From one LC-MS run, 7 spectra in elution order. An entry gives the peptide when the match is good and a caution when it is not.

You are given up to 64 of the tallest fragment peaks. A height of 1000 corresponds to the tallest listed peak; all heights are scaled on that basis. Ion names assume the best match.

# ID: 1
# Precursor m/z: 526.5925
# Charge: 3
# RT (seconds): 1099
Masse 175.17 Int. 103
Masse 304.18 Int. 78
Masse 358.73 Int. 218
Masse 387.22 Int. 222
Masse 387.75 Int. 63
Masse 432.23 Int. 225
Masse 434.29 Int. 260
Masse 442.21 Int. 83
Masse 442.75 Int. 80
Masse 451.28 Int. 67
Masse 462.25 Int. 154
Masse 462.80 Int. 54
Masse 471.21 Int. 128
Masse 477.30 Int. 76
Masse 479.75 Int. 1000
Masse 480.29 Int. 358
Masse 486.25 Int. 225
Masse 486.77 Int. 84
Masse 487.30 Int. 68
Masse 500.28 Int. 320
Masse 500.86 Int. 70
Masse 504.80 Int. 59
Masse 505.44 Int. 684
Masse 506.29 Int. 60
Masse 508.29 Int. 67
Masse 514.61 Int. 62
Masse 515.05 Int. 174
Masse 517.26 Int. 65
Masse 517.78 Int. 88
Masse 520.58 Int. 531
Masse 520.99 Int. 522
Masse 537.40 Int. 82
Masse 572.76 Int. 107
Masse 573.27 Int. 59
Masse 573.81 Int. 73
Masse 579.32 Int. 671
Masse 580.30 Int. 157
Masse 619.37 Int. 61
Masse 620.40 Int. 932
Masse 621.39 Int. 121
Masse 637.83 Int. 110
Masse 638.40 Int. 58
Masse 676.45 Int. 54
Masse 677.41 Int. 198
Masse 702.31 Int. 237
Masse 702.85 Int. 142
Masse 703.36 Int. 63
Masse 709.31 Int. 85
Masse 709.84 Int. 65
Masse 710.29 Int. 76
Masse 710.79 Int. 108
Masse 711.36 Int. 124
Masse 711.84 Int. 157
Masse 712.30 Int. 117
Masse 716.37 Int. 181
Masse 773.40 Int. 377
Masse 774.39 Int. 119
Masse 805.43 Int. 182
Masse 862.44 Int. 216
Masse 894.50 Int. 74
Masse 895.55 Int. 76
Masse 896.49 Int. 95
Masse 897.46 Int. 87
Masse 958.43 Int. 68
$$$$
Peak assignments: y1 = 175.17, y2 = 304.18, y5++ or y9+++ = 358.73, y6++ = 387.22, y3 = 432.23, b1 = 434.29, y7-H2O++ = 442.21, y7++ = 451.28, a2 = 477.30, y8++ = 479.75, b7++ = 500.28, b2 = 505.44, b2 iso1 = 506.29, parent-H2O+++ = 520.58, y9++ = 537.40, y10++ = 572.76, y4 = 579.32, y4 iso1 = 580.30, b3 = 620.40, b3 iso1 = 621.39, b9++ = 637.83, b4 = 677.41, b10++ = 702.31, y5 = 716.37, y6 = 773.40, y6 iso1 = 774.39, b5 = 805.43, b6 = 862.44, y8 = 958.43
Possible identities: {"[TMTpro]-EAN[Deamidated]GQGHFQER": "98%"}
Chemical formula: C60[13C]7H101N19[15N]2O23
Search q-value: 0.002
From protein: DENN domain-containing protein 2D (DENND2D, Q9H6A0)
Order not fixed by the main ion series: none

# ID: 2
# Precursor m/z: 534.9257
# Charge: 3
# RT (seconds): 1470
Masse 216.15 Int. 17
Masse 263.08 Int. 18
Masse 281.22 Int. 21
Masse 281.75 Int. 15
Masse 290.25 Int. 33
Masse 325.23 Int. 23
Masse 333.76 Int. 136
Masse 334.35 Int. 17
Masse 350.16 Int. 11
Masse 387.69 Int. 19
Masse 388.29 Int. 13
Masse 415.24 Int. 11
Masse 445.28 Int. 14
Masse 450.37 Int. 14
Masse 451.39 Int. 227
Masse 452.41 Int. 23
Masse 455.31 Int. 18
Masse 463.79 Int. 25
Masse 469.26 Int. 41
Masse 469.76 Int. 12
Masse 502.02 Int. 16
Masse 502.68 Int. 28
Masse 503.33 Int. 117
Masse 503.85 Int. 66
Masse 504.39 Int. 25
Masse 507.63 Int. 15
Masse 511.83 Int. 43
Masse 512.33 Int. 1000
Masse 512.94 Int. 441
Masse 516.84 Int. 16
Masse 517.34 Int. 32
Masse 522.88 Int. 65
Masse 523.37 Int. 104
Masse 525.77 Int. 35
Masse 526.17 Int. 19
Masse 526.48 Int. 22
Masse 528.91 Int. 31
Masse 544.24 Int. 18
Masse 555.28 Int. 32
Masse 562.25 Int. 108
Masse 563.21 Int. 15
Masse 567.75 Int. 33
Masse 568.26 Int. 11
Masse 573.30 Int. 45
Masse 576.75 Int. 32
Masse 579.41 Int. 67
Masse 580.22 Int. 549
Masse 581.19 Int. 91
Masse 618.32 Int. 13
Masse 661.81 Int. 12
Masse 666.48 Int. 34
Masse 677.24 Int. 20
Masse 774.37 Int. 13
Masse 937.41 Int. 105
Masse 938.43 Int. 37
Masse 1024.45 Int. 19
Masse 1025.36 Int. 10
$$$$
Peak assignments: y2++ = 290.25, y3++ = 333.76, y1 = 451.39, y1 iso1 = 452.41, y5++ = 463.79, b8++ = 469.26, y6-H2O++ = 503.33, y6++ = 512.33, b9++ = 512.94, b5-H2O = 562.25, b5-H2O iso1 = 563.21, y2 = 579.41, b5 = 580.22, b5 iso1 = 581.19, y3 = 666.48, b7 = 774.37, b8 = 937.41, b8 iso1 = 938.43, b9 = 1024.45, b9 iso1 = 1025.36
Possible identities: {"M[Oxidation]DSTEPPYSQK[TMTpro]": "99%"}
Chemical formula: C62[13C]7H108N14[15N]2O25S
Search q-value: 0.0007
Order not fixed by the main ion series: M1-E5

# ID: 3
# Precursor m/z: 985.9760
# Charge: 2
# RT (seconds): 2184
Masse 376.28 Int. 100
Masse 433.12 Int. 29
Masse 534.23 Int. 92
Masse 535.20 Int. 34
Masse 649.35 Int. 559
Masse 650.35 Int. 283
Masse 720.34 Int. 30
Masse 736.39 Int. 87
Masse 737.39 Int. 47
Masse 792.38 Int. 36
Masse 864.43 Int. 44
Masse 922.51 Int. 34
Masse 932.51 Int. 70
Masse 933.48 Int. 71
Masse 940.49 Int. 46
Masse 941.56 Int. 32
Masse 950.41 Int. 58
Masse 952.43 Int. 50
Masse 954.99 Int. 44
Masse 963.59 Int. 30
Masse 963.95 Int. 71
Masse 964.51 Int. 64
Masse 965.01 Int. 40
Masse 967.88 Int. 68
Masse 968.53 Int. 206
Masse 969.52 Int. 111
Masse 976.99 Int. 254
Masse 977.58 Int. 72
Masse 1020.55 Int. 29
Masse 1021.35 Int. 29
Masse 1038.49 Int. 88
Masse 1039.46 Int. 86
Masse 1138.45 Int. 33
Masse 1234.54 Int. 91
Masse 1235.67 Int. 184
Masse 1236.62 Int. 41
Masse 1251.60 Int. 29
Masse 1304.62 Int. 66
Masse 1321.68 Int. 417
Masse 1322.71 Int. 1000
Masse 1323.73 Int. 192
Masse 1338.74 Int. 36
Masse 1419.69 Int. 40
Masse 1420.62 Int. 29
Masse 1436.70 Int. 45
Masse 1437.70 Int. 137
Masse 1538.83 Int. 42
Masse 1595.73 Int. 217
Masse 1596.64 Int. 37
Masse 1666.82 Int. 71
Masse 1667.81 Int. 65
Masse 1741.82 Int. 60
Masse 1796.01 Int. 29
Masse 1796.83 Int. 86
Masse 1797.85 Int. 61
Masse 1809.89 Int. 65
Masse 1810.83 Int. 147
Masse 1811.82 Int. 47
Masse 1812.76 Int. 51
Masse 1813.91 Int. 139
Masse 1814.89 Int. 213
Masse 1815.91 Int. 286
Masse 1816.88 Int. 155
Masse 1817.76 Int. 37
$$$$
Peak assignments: b1 = 376.28, y3 = 433.12, y4 or b3 = 534.23, b4 = 649.35, b4 iso1 = 650.35, y6 = 720.34, b5 = 736.39, b5 iso1 = 737.39, b7 = 932.51, y8-H2O = 933.48, y9-H2O = 1020.55, y9-NH3 = 1021.35, y9 = 1038.49, y11 = 1234.54, y12-NH3 = 1304.62, y12 = 1321.68, b14 = 1666.82, b14 iso1 = 1667.81
Possible identities: {"[TMTpro]-AGTDSPVSC[Carbamidomethyl]ASVTEER isolated at M+1": "99%"}
Chemical formula: C73[13C]7H133N21[15N]2O32S
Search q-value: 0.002
From protein: Cell division cycle-associated protein 2 (CDCA2, Q69YH5)
Order not fixed by the main ion series: G2-D4, P6-V7, S8-A10, S11-T13, E15-R16

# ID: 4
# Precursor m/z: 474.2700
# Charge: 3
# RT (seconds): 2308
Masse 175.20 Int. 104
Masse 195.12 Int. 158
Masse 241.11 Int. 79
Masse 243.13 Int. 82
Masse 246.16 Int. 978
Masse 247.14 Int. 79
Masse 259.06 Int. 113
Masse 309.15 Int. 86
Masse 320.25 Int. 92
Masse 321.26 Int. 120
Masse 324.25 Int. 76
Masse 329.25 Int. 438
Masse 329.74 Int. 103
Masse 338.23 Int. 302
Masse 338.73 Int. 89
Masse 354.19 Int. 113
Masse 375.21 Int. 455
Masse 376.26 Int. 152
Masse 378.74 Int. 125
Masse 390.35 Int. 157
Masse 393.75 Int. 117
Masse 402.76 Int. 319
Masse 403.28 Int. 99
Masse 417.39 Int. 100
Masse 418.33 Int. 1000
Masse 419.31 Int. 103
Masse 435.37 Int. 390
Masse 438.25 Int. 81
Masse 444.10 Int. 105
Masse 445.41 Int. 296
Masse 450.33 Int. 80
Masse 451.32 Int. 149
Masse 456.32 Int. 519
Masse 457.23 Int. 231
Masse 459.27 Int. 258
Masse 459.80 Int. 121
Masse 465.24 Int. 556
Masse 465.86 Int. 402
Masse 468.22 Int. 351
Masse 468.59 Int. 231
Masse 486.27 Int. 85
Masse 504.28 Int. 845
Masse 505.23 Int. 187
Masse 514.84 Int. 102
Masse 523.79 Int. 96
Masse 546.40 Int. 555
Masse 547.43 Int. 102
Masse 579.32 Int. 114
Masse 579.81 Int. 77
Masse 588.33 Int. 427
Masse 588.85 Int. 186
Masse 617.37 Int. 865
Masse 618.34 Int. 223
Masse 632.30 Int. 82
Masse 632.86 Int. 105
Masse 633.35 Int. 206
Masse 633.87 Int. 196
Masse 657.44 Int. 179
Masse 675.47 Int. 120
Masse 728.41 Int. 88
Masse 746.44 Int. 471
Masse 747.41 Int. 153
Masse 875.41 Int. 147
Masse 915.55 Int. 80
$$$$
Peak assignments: y1 = 175.20, y2 = 246.16, y5++ = 309.15, b3++ = 338.23, y3 = 375.21, y3 iso1 = 376.26, b4-H2O++ = 393.75, b4++ = 402.76, y7++ = 438.25, b5-H2O++ = 450.33, b5++ = 459.27, parent-H2O+++ = 468.22, y4 = 504.28, y4 iso1 = 505.23, b6-H2O++ = 514.84, b6++ = 523.79, b2 = 546.40, b2 iso1 = 547.43, b7-H2O++ = 579.32, b7++ = 588.33, y5 = 617.37, y5 iso1 = 618.34, b3-H2O = 657.44, b3 = 675.47, y6 = 746.44, y6 iso1 = 747.41, y7 = 875.41
Possible identities: {"LK[TMTpro]EELEEAR": "99%"}
Chemical formula: C55[13C]7H106N14[15N]2O21
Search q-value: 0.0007
From protein: Eukaryotic translation initiation factor 4 gamma 1 (EIF4G1, Q04637)
Order not fixed by the main ion series: L1-K2

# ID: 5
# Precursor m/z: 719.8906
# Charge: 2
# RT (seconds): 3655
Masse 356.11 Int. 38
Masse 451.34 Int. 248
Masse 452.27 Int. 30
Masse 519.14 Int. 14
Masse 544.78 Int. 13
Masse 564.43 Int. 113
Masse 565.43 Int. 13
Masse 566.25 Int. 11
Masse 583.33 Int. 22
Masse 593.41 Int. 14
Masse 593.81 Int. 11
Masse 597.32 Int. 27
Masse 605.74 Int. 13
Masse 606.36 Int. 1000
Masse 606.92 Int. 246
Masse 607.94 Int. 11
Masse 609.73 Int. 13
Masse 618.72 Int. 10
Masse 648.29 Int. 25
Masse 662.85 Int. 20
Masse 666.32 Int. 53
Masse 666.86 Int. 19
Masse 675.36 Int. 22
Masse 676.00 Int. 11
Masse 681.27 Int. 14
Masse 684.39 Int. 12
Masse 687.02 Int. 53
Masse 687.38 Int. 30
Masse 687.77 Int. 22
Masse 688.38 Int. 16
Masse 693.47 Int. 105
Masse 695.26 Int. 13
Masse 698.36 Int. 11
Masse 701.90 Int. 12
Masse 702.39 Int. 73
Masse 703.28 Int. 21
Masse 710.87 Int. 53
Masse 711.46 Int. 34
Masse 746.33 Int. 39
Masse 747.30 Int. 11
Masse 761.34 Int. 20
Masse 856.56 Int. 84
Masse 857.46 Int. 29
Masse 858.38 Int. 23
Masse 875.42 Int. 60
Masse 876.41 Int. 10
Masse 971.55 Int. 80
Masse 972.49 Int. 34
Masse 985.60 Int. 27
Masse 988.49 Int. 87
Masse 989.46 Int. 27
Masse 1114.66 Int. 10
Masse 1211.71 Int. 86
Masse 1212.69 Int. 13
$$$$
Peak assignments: y1 = 451.34, y1 iso1 = 452.27, y2 = 564.43, b5 = 583.33, y7-H2O++ = 597.32, y7++ = 606.36, y8++ = 662.85, y3-H2O = 675.36, y3 = 693.47, parent-H2O++ = 710.87, b6 = 746.33, b6 iso1 = 747.30, y4 = 856.56, b7 = 875.42, b7 iso1 = 876.41, b8-NH3 = 971.55, b8-NH3 iso1 = 972.49, y5 = 985.60, b8 = 988.49, b8 iso1 = 989.46, y7 = 1211.71, y7 iso1 = 1212.69
Possible identities: {"NLPEEYELK[TMTpro]": "99%"}
Chemical formula: C59[13C]7H104N12[15N]2O21
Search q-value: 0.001
From protein: DNA mismatch repair protein Msh6 (MSH6, P52701)
Order not fixed by the main ion series: P3-E4

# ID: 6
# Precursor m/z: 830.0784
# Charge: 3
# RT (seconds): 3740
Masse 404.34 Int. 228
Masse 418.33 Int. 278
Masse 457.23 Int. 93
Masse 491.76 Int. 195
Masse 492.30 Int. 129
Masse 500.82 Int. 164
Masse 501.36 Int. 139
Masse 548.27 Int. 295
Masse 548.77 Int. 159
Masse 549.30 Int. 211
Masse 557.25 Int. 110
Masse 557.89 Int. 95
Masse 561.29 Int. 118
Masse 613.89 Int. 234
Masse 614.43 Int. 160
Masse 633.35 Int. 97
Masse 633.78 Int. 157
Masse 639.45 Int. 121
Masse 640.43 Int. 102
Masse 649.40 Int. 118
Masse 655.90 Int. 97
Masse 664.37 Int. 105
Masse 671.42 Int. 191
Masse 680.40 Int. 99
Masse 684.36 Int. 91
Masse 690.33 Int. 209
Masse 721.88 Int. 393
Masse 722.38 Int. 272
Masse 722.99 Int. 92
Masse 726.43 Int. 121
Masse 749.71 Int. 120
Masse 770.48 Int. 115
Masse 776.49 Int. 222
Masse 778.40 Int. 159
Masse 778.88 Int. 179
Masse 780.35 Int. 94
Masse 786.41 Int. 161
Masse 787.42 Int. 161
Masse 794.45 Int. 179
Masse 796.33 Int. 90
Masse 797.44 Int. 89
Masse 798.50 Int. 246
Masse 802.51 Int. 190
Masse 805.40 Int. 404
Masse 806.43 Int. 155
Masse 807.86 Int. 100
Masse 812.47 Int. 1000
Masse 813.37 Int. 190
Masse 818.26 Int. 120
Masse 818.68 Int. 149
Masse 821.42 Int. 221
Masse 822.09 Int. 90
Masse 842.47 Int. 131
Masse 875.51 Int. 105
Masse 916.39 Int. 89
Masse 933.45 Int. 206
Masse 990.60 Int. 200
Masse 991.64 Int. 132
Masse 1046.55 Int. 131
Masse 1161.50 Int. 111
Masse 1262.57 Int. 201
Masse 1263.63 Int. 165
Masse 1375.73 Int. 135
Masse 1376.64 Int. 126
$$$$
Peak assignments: y3 = 404.34, b5++ = 457.23, b6++ = 500.82, b8++ = 613.89, y5 = 633.35, b9++ = 664.37, y6 = 690.33, b10++ = 721.88, b4 = 776.49, b11++ = 778.40, y7-H2O = 787.42, y7 = 805.40, y7 iso1 = 806.43, b12++ = 842.47, y8-NH3 = 916.39, y8 = 933.45, y9 = 1046.55, y10 = 1161.50, y11 = 1262.57, y11 iso1 = 1263.63, y12 = 1375.73, y12 iso1 = 1376.64
Possible identities: {"[TMTpro]-EDVQHSIITDLQN[Deamidated]GNDQTR": "98%"}
Chemical formula: C96[13C]7H167N29[15N]2O40
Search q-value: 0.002
From protein: DNA polymerase delta catalytic subunit (POLD1, P28340)
Order not fixed by the main ion series: E1-Q4, N15-D16, Q17-R19

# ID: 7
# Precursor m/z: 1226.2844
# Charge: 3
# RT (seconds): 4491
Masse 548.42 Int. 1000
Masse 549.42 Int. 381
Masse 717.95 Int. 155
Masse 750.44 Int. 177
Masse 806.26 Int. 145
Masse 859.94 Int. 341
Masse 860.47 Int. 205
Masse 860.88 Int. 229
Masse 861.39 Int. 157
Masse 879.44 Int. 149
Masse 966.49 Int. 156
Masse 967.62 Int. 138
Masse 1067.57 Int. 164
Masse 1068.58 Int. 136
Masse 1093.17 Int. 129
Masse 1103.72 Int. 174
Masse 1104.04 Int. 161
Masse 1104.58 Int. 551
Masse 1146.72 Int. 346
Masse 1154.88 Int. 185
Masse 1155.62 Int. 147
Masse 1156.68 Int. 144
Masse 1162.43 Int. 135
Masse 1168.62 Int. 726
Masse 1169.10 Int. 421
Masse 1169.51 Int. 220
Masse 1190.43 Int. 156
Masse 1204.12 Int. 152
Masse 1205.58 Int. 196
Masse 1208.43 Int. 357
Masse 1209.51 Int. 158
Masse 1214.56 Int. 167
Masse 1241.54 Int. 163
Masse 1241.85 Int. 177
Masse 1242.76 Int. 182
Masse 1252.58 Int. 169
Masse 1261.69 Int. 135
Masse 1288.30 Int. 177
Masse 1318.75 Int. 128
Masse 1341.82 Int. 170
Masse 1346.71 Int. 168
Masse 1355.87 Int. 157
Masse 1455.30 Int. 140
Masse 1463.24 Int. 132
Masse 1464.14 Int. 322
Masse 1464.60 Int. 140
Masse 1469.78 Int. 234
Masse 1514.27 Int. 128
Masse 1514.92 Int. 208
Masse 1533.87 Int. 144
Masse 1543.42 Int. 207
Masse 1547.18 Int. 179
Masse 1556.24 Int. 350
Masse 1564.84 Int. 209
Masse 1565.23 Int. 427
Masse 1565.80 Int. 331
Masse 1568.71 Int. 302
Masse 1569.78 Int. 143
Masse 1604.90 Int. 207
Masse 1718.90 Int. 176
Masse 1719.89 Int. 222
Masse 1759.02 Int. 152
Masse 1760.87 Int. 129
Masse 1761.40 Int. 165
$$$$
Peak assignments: y2 = 548.42, y2 iso1 = 549.42, b10++ = 717.95, y4 = 750.44, b13++ = 860.47, y5 = 879.44, y6 = 966.49, y7 = 1067.57, y7 iso1 = 1068.58, b18++ = 1104.04, b19++ = 1168.62, y9 = 1241.85, b21++ = 1261.69, b23-H2O++ = 1346.71, b23++ = 1355.87, b25++ = 1464.14, y11 = 1469.78, b26++ = 1514.27, b11 = 1533.87, b27++ = 1565.23, y12 = 1568.71, y12 iso1 = 1569.78, b12 = 1604.90, b13 = 1719.89
Possible identities: {"[TMTpro]-ERTDVIQ[Deamidated]GDDVADATSEVEVSSTSETTPK[TMTpro] isolated at M+1": "65%", "[TMTpro]-ERTDVIQGDDVADATSEVEVSSTSETTPK[TMTpro] isolated at M+2": "25%"}
Either deamidation, or the instrument picked a heavier isotope.
From protein: E3 SUMO-protein ligase RanBP2 (RANBP2, P49792)

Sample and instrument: Organism: Homo sapiens. The peptides come from proteins digested with trypsin. Which fragmentation method? CID. Fragments were measured at unit resolution, so match them within 0.5 m/z.